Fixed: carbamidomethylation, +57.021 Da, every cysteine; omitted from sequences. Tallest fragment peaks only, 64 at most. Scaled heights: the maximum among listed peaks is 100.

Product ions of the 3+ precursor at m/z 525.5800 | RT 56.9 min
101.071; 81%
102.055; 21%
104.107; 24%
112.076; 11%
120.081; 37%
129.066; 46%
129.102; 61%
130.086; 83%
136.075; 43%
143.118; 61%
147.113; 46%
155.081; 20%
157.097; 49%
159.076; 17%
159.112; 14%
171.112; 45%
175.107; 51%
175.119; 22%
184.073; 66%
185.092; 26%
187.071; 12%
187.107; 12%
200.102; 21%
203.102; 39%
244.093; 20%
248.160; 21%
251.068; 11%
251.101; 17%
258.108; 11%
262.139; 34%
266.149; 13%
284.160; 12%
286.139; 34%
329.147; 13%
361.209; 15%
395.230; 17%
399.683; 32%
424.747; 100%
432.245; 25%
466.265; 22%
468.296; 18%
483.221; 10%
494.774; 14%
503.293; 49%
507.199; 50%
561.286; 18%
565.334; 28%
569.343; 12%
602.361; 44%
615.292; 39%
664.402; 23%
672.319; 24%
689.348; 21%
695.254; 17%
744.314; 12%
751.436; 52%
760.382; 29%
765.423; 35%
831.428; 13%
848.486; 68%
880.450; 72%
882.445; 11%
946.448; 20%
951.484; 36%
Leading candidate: GAAN(+0.98)SVQDAAQEAVDK
Confidence in the match: 85%
Other contenders: GAANSVQ(+0.98)DAAQEAVDK, 10%
Same sequence; the site is what is uncertain.
Modified residues: deamidation on N4
Molecular formula: C63H103N19O28
Theoretical neutral mass: 1573.7220 Da
Explained intensity: 32%
Backbone bonds with an ion: 11 of 15
Observed mass: 1573.718 Da
Fragment ions for the first candidate: a2+ at 101.071, Imm-E at 102.055, b2+ at 129.066, y1-H2O+ at 129.102, y1-NH3+ at 130.086, y1+ at 147.113, b3+ at 200.102, AAN(+0.98) internal at 258.108, y2+ at 262.139, AVD internal at 286.139, AQE internal at 329.147, y3+ at 361.209, y4+ at 432.245, b6-H2O+ at 483.221, y5+ at 561.286, y6-NH3+ at 672.319, y6+ at 689.348, b8+ at 744.314, y7+ at 760.382, y8+ at 831.428, y9+ at 946.448

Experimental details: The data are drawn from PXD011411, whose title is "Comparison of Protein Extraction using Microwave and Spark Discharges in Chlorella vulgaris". The sample analysed here came from Chlorella vulgaris. Experimental condition: material: whole cells; treatment: spark discharge; extract: pellet; time: directly processed. Proteins were digested with trypsin. Instrument = Q Exactive; fragmentation = HCD.